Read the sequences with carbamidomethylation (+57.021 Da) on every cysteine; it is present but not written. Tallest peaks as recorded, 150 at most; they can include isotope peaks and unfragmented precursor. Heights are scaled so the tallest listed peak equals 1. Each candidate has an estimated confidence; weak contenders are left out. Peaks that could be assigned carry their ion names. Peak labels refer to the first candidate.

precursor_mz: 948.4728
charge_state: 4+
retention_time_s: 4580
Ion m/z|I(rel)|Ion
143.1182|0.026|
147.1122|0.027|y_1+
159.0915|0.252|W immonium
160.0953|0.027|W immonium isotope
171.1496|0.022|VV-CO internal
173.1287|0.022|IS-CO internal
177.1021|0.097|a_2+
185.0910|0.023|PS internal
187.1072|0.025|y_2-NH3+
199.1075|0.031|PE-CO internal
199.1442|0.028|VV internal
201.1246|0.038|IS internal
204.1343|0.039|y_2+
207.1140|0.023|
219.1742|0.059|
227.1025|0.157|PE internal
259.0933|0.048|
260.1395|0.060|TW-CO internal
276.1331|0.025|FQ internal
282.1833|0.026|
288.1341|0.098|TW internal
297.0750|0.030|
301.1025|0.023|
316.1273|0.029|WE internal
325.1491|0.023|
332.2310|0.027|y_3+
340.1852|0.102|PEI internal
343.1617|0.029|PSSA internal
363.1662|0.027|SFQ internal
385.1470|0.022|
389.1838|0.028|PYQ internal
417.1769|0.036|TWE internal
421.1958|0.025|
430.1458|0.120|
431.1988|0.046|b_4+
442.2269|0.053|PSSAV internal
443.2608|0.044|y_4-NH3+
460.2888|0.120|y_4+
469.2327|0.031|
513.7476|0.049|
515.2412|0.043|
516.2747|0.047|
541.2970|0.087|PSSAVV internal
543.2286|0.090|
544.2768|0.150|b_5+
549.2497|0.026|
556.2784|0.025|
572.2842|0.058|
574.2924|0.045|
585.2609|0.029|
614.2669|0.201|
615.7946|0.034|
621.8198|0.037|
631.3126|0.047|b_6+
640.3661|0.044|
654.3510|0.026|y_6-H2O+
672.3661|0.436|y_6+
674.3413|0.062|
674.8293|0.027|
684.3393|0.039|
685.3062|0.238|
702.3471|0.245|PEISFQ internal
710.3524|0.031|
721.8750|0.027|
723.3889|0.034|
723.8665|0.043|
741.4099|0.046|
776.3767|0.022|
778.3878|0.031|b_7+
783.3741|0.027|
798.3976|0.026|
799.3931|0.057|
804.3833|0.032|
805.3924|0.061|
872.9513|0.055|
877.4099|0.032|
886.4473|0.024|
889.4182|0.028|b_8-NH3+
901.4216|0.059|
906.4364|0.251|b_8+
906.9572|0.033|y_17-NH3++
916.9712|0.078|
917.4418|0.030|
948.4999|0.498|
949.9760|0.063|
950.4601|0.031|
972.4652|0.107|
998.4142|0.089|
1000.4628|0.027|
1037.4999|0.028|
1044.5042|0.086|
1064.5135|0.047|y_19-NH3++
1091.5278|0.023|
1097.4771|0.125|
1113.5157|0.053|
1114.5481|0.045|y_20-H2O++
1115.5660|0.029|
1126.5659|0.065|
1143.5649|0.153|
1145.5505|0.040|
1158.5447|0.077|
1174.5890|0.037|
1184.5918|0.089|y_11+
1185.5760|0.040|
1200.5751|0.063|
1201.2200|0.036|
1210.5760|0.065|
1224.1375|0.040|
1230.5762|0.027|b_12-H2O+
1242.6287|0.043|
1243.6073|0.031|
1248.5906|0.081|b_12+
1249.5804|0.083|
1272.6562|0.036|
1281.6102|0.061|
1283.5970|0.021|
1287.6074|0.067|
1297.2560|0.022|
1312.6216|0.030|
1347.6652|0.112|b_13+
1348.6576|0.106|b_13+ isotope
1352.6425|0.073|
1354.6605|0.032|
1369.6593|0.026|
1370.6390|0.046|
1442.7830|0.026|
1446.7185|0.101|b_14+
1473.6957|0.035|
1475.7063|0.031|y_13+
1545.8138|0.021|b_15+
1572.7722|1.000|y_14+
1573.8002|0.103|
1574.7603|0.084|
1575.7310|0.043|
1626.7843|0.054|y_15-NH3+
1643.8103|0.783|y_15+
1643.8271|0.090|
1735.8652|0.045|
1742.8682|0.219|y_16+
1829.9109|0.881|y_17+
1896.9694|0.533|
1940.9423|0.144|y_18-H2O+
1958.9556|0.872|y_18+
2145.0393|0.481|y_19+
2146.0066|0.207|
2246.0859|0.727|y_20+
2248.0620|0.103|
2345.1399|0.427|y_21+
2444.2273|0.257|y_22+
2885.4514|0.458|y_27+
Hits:
* GFPEISFQPSSAVVVTWESVAPYQGPSRDPDQKGK: very high, 98%
Chemical formula: C171H256N44O54
Calculated mass: 3789.8639 Da
Mass error: -0.5 ppm
Cleavages seen: 22 of 34
Protein match: Nidogen-1 (NID1, P14543)
Taxon: Homo sapiens

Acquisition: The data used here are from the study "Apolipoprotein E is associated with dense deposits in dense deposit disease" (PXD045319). The sample was sourced from Homo sapiens. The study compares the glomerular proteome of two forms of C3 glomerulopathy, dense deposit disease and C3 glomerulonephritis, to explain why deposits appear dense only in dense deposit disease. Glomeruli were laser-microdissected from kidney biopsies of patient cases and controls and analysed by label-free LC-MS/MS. Experimental condition: material: laser-microdissected glomeruli (FFPE kidney biopsy); clinical group: C3 glomerulonephritis. The digest was prepared with trypsin.